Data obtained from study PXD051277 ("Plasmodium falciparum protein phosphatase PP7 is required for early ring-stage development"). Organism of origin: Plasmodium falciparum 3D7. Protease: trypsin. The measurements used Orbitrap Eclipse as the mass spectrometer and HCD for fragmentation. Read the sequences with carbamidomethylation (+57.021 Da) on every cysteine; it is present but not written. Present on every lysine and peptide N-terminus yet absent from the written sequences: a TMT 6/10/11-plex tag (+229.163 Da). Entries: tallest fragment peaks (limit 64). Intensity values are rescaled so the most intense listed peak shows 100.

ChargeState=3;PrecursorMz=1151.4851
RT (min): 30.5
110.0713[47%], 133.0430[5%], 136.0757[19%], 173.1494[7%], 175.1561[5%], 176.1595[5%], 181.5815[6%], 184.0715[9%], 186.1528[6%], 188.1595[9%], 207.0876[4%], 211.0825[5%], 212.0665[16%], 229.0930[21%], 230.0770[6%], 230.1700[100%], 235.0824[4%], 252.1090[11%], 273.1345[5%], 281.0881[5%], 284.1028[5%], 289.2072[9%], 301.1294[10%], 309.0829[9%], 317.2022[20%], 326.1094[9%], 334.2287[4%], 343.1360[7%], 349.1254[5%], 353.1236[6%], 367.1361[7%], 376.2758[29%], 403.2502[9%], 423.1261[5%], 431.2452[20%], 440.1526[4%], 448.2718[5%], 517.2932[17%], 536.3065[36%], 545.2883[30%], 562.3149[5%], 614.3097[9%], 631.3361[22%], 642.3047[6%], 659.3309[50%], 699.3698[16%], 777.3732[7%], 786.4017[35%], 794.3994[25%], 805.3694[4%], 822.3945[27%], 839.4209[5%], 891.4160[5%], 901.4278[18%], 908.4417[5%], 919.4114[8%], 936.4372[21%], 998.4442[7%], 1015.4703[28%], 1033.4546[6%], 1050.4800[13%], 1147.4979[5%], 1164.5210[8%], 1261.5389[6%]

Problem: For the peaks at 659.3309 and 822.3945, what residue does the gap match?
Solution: Gap 163.0636: tyrosine (Y), residue mass 163.0633.

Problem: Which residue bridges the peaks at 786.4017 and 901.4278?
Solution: Between the peaks lies a gap of 115.0261, matching aspartate (D), for which the residue mass is 115.0269.

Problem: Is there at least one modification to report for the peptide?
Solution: The answer is no.

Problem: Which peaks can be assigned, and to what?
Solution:
- 376.28: y1
- 536.31: y2
- 699.37: y3
- 786.40: y4
- 901.43: y5
- 1015.47: y6
- 317.20: b1
- 431.25: b2
- 545.29: b3
- 659.33: b4
- 822.39: b5
- 936.44: b6
- 1050.48: b7
- 1164.52: b8
- 998.44: y6-NH3
- 642.30: b4-NH3
- 805.37: b5-NH3
- 919.41: b6-NH3
- 1033.45: b7-NH3
- 1147.50: b8-NH3
- 1261.54: b9-NH3
- 289.21: a1
- 403.25: a2
- 517.29: a3
- 631.34: a4
- 794.40: a5
- 908.44: a6
- 229.09: int NN
- 230.08: int ND
- 252.11: int HN
- 273.13: int YH-CO
- 301.13: int YH
- 343.14: int NNN
- 367.14: int HND
- 110.07: Imm-H
- 133.04: Imm-C(cam)
- 136.08: Imm-Y
- 230.17: whole tag

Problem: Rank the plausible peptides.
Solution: SNNNYNNNNNECNNNNYHNDSYCK
Assignment confidence: almost certain, 99%

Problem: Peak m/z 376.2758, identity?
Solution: Peak at m/z 376.2758, assigned y1: the last residue (K), charge 1+.

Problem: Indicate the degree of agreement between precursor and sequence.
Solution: The m/z should be 1151.4850 in theory, so the error is +0.1 ppm.

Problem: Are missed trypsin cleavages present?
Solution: No missed cleavages.

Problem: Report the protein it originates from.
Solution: Uncharacterized protein (PF3D7_0726400, C0H4P4), residues 4542 to 4565.